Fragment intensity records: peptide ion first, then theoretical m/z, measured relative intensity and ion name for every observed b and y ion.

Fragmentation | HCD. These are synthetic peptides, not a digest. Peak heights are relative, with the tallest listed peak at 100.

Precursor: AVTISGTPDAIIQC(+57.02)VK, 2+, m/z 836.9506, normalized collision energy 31
147.113, 5 y1; 171.113, 25 b2; 246.181, 2 y2; 272.160, 50 b3; 385.245, 3 b4; 406.212, 17 y3; 472.277, 3 b5; 522.281, 11 y9++
534.270, 25 y4; 630.346, 4 b7; 647.354, 34 y5; 760.439, 7 y6; 831.476, 18 y7; 946.503, 6 y8; 1026.547, 2 b11; 1043.555, 100 y9
1144.603, 11 y10; 1201.625, 37 y11; 1288.657, 58 y12; 1401.741, 6 y13; 1502.788, 3 y14

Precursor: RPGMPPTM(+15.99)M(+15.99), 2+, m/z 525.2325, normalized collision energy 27
166.053, 86 y1; 254.161, 9 b2; 270.142, 1 b5++; 313.089, 27 y2; 414.136, 2 y3; 442.223, 100 b4; 442.710, 7 b8++; 511.189, 7 y4
539.276, 10 b5; 608.242, 69 y5; 636.329, 2 b6; 737.376, 31 b7; 884.412, 45 b8

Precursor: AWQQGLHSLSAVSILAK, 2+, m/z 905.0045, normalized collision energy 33
147.113, 63 y1; 218.150, 100 y2; 258.124, 43 b2; 331.234, 60 y3; 386.182, 17 b3; 514.241, 7 b4; 531.350, 30 y5; 554.780, 17 b10++
571.262, 13 b5; 590.299, 17 b11++; 639.833, 10 b12++; 683.349, 47 b13++; 788.488, 33 y8; 821.405, 43 b7; 908.437, 17 b8; 988.604, 47 y10
1021.521, 33 b9; 1108.553, 13 b10; 1125.663, 40 y11; 1179.591, 30 b11; 1278.659, 13 b12; 1295.768, 37 y13; 1365.691, 30 b13; 1478.775, 10 b14